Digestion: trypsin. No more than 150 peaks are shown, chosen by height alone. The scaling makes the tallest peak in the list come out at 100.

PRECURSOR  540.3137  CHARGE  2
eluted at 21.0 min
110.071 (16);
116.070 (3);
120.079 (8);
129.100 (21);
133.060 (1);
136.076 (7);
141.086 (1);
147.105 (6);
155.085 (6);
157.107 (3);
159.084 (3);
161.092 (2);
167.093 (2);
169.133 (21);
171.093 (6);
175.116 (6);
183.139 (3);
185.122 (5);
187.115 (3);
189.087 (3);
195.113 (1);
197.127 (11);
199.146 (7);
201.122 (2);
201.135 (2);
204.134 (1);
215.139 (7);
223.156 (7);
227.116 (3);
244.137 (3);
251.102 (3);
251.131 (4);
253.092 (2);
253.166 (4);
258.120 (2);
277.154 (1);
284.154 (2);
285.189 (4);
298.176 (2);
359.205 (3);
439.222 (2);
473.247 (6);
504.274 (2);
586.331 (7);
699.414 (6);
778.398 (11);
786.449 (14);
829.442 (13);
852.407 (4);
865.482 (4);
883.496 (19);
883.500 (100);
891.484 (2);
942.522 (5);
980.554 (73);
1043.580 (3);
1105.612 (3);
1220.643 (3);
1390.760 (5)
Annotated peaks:
| m/z | ion |
|---|---|
| 359.205 | y_3 |
| 473.247 | y_4 |
| 586.331 | y_5 |
| 699.414 | y_6 |
| 786.449 | y_7 |
| 883.500 | y_8 |
| 980.554 | y_9 |
| 197.127 | b_2 |
| 157.107 | y_1-H2O |
| 244.137 | y_2-H2O |
| 865.482 | y_8-H2O |
| 169.133 | a_2 |
| 195.113 | internal PP |
| 201.122 | internal SL |
| 298.176 | internal PSL |
Possible peptides: {"VPPSLLNPSR": "99%"}
Formula: C48H82N14O14; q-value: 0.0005; Order not fixed by the main ion series: P8-R10